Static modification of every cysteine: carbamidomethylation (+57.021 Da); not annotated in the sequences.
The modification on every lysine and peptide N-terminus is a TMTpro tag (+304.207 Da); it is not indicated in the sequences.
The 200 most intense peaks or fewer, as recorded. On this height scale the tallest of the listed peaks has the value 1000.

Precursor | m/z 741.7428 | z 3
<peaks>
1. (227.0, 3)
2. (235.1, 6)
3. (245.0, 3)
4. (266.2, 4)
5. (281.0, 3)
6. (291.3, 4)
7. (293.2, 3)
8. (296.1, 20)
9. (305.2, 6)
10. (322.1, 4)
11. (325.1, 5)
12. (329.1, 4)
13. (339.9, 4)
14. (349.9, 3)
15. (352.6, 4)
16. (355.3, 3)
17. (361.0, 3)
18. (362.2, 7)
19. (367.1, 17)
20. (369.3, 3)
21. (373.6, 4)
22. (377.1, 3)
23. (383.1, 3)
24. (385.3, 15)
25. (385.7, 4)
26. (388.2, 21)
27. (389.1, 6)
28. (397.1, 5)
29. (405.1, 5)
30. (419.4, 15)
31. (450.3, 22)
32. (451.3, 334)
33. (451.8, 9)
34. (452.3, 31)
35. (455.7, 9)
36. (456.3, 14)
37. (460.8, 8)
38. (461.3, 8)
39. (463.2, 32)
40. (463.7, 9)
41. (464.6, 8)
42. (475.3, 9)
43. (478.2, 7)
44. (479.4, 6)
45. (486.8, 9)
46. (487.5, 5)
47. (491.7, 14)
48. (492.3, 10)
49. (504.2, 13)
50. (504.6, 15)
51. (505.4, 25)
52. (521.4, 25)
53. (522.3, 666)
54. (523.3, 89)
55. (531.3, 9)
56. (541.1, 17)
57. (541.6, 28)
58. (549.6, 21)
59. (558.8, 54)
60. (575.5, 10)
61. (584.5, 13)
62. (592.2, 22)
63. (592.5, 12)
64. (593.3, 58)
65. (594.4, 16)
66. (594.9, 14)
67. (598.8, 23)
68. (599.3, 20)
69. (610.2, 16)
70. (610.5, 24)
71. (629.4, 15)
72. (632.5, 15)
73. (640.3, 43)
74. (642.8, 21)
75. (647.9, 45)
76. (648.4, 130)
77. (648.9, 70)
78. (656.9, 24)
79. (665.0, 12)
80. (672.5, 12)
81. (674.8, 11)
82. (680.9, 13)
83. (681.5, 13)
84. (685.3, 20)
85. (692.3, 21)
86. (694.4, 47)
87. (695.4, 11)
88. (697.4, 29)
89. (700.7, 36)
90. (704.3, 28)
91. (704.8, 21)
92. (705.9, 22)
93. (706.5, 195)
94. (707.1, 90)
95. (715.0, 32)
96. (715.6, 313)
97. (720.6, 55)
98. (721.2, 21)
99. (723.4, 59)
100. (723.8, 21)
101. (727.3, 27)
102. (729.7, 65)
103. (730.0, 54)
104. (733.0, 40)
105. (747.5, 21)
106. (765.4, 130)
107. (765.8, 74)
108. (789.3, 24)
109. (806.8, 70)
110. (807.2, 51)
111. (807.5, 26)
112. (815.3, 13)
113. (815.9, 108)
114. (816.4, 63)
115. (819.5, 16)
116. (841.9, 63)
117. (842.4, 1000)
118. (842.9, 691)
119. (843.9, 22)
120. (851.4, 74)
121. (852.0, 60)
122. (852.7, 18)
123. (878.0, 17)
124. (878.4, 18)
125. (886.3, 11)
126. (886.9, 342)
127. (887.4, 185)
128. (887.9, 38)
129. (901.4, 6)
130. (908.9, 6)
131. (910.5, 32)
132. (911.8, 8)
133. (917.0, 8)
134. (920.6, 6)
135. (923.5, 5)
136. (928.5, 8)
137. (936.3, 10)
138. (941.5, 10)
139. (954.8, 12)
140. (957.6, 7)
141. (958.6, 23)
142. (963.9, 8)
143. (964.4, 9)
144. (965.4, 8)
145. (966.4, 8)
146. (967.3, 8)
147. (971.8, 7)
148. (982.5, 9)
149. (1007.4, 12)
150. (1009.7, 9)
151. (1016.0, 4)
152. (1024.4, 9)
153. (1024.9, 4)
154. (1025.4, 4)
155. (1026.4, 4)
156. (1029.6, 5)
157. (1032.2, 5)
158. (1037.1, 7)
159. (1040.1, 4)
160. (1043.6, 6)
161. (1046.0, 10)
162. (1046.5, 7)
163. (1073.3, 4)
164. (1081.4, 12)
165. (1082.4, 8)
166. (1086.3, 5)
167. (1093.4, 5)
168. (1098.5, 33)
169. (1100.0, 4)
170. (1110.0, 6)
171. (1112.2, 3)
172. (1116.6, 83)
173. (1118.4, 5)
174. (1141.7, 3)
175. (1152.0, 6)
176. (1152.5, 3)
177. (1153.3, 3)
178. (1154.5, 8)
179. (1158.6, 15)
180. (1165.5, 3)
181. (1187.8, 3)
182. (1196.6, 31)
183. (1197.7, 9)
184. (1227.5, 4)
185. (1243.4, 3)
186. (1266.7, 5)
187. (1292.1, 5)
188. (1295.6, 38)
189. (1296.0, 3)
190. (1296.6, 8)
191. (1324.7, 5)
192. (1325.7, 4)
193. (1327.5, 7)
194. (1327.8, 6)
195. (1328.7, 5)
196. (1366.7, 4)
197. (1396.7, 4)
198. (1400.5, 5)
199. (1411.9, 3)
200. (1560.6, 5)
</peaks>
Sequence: LSGQEYVDVYATAAK - confident
Mods: only the fixed ones | Molecular formula: C88[13C]14H161N19[15N]4O31 | Precursor error: -0.6 ppm | Share of listed intensity explained: 43% | Bond coverage: 7 of 14 | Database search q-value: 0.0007 | Taxon: Streptomyces formicae | Observed mass: 2222.207 Da | Stretches of unproven order: L1-D8
Peak annotations:
451.3 y1
522.3 y2
523.3 y2 iso1
593.3 y3
594.4 y3 iso1
598.8 b8 2+
648.4 b9 2+
694.4 y4
695.4 y4 iso1
730.0 b10 2+
747.5 y5-H2O
765.4 y5 or b11 2+
815.9 b12 2+
842.4 b13-H2O 2+
886.9 b14 2+
910.5 y6-H2O
1196.6 b8
1197.7 b8 iso1
1295.6 b9

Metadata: Sample origin: Streptomyces formicae. Sample details: material: whole-cell biomass; medium: SFM agar; time: 5 days growth. The enzyme used for digestion was trypsin. These are CID spectra acquired on Orbitrap Eclipse. Fragments were measured at unit resolution, so match them within 0.5 m/z.